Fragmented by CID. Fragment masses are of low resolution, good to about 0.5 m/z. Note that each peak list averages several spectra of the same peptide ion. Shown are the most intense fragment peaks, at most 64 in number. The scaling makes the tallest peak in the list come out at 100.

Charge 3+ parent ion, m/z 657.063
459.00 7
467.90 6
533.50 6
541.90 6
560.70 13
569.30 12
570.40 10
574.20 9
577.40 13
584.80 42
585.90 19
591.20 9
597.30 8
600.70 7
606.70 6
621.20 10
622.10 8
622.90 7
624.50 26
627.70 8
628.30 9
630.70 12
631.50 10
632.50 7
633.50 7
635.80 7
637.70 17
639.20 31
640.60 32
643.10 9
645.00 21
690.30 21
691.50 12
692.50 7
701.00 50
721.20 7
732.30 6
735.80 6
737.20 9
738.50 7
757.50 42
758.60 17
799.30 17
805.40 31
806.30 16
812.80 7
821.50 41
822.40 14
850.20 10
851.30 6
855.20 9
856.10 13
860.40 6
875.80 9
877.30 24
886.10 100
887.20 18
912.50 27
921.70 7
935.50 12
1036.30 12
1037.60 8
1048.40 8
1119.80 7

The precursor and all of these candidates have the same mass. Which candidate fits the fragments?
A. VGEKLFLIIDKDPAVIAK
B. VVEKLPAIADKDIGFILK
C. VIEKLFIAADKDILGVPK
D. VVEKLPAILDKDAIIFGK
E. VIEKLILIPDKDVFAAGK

Chosen: B (VVEKLPAIADKDIGFILK). b and y ions matched to peaks: 2 for A, 20 for B, 2 for C, 12 for D and 6 for E.

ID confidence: very strong
Annotation: [(577.40, "y5"), (690.30, "y6 +I"), (805.40, "y7 +D"), (1048.40, "y9 +DK"), (560.70, "y10++ +A"), (701.00, "y13++ +PAI"), (757.50, "y14++ +L"), (821.50, "y15++ +K"), (886.10, "y16++ +E"), (591.20, "y16+++"), (935.50, "y17++ +V"), (569.30, "b5"), (737.20, "b7 +PA"), (921.70, "b9 +IA"), (640.60, "b12++ +DKD"), (799.30, "b15++ +IGF"), (912.50, "b17++ +IL"), (806.30, "y7 iso1")]